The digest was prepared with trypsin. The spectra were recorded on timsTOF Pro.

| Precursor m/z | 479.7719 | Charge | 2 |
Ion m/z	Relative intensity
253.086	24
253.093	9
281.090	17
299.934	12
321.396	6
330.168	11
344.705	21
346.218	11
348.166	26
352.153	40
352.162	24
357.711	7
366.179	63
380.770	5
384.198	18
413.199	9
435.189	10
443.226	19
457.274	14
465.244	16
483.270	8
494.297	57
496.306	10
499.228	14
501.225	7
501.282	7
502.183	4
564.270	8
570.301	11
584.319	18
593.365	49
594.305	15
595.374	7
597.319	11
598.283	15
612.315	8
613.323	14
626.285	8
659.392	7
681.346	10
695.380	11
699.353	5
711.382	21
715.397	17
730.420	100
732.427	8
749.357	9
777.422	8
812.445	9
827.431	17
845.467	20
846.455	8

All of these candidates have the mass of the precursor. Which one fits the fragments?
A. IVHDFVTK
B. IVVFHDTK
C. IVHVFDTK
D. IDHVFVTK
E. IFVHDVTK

D = IDHVFVTK. b and y ion matches: 6 for A, 3 for B, 3 for C, 9 for D and 4 for E.

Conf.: very strong, 99%
Identified fragments:
y4	494.297
y5 +V	593.365
y6 +H	730.420
y7 +D	845.467
b3 +IDH	366.179
b4 +V	465.244
b5 +F	612.315
b6 +V	711.382
b7 +T	812.445
y7-H2O	827.431
b3-H2O	348.166
b5-H2O	594.305
a5	584.319
internal DH	253.093
internal DHV	352.162
internal HVFV	483.270
internal DHVF	499.228